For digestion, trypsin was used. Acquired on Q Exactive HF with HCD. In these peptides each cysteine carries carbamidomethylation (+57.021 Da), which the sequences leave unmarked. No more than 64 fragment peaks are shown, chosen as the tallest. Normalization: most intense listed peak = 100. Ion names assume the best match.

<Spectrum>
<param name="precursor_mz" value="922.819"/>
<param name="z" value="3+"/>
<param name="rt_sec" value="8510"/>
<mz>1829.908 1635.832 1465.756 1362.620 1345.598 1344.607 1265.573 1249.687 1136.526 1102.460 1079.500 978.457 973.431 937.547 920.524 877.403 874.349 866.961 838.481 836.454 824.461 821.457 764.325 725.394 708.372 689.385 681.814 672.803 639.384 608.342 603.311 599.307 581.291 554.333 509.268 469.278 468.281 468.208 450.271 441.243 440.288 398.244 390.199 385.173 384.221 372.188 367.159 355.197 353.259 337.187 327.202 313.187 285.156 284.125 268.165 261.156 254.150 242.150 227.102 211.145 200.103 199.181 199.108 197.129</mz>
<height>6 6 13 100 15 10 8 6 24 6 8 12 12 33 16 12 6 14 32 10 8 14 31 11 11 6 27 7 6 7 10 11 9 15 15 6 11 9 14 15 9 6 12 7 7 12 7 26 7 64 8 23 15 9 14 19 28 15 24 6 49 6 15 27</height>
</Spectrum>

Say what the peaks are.
- 261.156: y2 +NK
- 390.199: y3 +E
- 764.325: y6 +CN[+0.9840]V
- 877.403: y7 +I
- 978.457: y8 +T
- 1079.500: y9 +T
- 1136.526: y10 +G
- 1265.573: y11 +E
- 1362.620: y12 +P
- 681.814: y12++
- 1829.908: y17
- 200.103: b2 +AQ
- 313.187: b3 +I
- 441.243: b4 +Q
- 554.333: b5 +I
- 725.394: b7 +GN
- 838.481: b8 +I
- 937.547: b9 +V
- 372.188: y3-H2O
- 1344.607: y12-H2O
- 1345.598: y12-NH3
- 672.803: y12-H2O++
- 708.372: b7-NH3
- 821.457: b8-NH3
- 920.524: b9-NH3
- 197.129: int. VP
- 199.108: int. PE-CO
- 211.145: int. LP
- 227.102: int. PE
- 242.150: int. QI
- 254.150: int. PVG
- 284.125: int. PEG
- 285.156: int. IGN
- 327.202: int. NIV
- 355.197: int. PVGT
- 384.221: int. GNIV
- 385.173: int. PEGT
- 468.281: int. PVGTL
- 599.307: int. PEGTTI

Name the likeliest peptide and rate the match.
AQIQIGNIVPVGTLPEGTTICN[+0.9840]VENK - 95%

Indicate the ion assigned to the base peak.
m/z 1362.620, ion y12, the last 12 residues (PEGTTICNVENK), charge 1+.

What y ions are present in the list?
y2, y3, y6, y7, y8, y9, y10, y11, y12 and y17.

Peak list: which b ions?
b2, b3, b4, b5, b7, b8 and b9.